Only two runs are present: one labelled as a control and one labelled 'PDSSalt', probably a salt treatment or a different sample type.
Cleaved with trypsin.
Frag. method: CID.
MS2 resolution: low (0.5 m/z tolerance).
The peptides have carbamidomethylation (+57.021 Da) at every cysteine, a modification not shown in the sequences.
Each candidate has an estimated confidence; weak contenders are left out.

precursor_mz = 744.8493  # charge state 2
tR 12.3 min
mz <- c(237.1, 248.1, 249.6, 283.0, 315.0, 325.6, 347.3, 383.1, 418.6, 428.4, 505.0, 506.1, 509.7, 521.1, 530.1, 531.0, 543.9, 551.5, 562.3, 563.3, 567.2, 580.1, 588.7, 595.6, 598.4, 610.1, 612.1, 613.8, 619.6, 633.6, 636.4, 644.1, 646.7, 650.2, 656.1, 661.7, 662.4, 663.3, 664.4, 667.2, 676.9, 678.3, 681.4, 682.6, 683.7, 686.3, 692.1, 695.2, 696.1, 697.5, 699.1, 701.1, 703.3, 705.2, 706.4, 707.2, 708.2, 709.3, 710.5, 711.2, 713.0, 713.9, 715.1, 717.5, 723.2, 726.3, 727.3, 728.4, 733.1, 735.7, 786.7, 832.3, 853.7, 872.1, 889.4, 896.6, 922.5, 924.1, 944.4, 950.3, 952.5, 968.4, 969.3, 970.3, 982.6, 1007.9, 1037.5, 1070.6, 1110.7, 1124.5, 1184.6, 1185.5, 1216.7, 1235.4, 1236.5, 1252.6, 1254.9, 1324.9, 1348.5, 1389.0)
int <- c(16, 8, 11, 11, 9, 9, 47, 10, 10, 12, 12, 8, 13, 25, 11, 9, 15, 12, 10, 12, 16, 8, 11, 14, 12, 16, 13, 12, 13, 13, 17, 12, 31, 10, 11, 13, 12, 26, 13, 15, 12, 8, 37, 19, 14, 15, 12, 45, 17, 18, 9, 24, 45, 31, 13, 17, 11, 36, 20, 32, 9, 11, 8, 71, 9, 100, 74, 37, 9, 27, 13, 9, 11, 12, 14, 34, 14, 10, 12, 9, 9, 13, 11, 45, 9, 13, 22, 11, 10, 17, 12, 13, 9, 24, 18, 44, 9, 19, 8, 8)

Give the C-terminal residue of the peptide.
K (lysine).

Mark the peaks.
248.1  y2 +TK
521.1  y5 +SEG
922.5  y9
1124.5  y11 +SD
1252.6  y12 +Q
237.1  b2 +HV
567.2  b5 +QSD
968.4  b9
1184.6  b11 +SE
347.3  b3-H2O
636.4  b6-H2O
1037.5  y10 or b10-H2O
735.7  p-H2O++

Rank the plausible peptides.
HVQSDSNTVSEGTK
Certainty: 99%
Not ruled out: -

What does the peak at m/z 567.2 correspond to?
The peak at m/z 567.2 is the ion b5, which here means the first 5 residues (HVQSD), charge 1+.